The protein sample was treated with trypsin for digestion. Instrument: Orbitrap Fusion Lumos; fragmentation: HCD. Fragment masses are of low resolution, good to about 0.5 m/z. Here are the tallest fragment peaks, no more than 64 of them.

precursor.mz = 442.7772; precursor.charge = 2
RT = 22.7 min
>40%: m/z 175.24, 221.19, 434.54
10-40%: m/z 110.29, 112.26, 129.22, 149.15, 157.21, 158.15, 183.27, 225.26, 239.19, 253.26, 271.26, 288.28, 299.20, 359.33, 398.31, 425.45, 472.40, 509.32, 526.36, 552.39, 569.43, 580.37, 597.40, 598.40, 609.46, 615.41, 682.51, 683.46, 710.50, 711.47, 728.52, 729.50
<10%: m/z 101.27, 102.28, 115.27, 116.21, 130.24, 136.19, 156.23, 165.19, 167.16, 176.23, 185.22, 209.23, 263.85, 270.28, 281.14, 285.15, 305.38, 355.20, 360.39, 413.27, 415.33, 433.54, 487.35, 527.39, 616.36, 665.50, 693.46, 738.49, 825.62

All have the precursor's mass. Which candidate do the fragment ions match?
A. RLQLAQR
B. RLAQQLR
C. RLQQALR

C; RLQQALR. A count of matched b and y ions gives 7 for A, 8 for B and 13 for C.

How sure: confident, 99%
Explained peaks:
- 175.24: y(1)
- 597.40: b(5)
- 682.51: a(6)
- 728.52: y(6)
- 526.36: b(4)
- 158.15: y(1)-NH3
- 615.41: y(5)
- 580.37: b(5)-NH3
- 398.31: b(3)
- 569.43: a(5)
- 129.22: a(1)
- 710.50: b(6)
- 288.28: y(2)
- 157.21: y(1)-H2O
- 359.33: y(3)
- 271.26: y(2)-NH3
- 729.50: y(6) iso1
- 253.26: b(2)-NH3
- 509.32: b(4)-NH3
- 487.35: y(4)
- 616.36: y(5) iso1
- 693.46: b(6)-NH3
- 527.39: b(4) iso1